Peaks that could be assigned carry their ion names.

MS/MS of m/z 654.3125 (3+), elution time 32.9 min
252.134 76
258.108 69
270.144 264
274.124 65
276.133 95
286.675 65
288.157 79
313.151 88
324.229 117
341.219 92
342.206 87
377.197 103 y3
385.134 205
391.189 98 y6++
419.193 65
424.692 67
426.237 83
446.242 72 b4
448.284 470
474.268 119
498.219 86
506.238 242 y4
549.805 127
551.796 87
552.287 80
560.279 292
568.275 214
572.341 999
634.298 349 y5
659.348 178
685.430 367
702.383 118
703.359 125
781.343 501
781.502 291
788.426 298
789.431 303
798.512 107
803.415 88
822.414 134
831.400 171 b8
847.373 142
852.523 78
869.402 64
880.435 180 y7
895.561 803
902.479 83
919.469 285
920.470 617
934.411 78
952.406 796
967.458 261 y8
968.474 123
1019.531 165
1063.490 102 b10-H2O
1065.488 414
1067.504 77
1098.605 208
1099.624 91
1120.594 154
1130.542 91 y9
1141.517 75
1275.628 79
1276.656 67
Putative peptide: FGLQGAQEYSVFQEAMR - probable, 90%
Molecular formula: C87H129N23O27S; Calculated monoisotopic mass: 1959.9149 Da; Backbone bonds with an ion: 8 of 16; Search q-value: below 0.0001; Protein match: Thioredoxin domain protein (MXAN_6602, Q1CY02); Taxon: Myxococcus xanthus; Observed mass: 1959.916 Da; Order not fixed by the main ion series: F1-Q4, G5-E8, A15-R17
Probably mixed in: KYEFPGDDIPIIPGSALK, 3+, precursor 654.02. Ions: 568.275 (b4), 572.341 (y6), 798.512 (y8), 895.561 (y9), 952.406 (b8), 1065.488 (b9), 1275.628 (b11)

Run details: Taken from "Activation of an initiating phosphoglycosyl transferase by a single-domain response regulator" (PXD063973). The sample under study is from Myxococcus xanthus DK 1622. Experimental condition: strain: DK1622 background; material: cells. Proteolysis was carried out with trypsin. Instrument: Orbitrap Exploris 480 (fragmentation by HCD).